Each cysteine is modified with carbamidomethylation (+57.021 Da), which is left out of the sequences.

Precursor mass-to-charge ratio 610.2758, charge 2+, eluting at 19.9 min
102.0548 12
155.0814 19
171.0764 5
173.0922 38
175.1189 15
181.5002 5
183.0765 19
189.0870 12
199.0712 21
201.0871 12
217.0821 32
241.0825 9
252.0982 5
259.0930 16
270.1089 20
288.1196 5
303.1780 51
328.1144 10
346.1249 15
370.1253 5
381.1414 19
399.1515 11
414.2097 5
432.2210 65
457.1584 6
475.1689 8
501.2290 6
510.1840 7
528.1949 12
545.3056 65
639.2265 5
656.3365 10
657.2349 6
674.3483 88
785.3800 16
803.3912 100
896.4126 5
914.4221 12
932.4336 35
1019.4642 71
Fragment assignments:
a1	102.0548
a2	173.0922
y1	175.1189
b2-18	183.0765
int(SE-28)	189.0870
int(SE-18)	199.0712
b2	201.0871
int(SE)	217.0821
int(EE-18)	241.0825
int(EE)	259.0930
b3-18	270.1089
b3	288.1196
y3	303.1780
int(SEE-18)	328.1144
int(SEE)	346.1249
b4-18	399.1515
y4-18	414.2097
y4	432.2210
int(SEEE)	475.1689
y9-18^2	501.2290
b5-18	528.1949
y5	545.3056
y6-18	656.3365
b6-18	657.2349
y6	674.3483
y7-18	785.3800
y7	803.3912
y8-18	914.4221
y8	932.4336
y9	1019.4642
Proposed sequence: EASEEEIQ(+0.98)GAR
Match probability: 99%
Mods: deamidation on Q8; Monoisotopic mass: 1218.5364 Da; Precursor mass error: +0.5 ppm; Protein's organism: Pisum sativum; Neutral mass: 1218.537 Da

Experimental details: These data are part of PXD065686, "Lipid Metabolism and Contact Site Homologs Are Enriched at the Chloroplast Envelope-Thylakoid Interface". Sample: Lathyrus oleraceus. The sample: material: chloroplast membrane fraction; extract: sucrose gradient membrane fraction, in-gel tryptic digest. The protease used was trypsin. MS/MS acquired on Orbitrap Eclipse.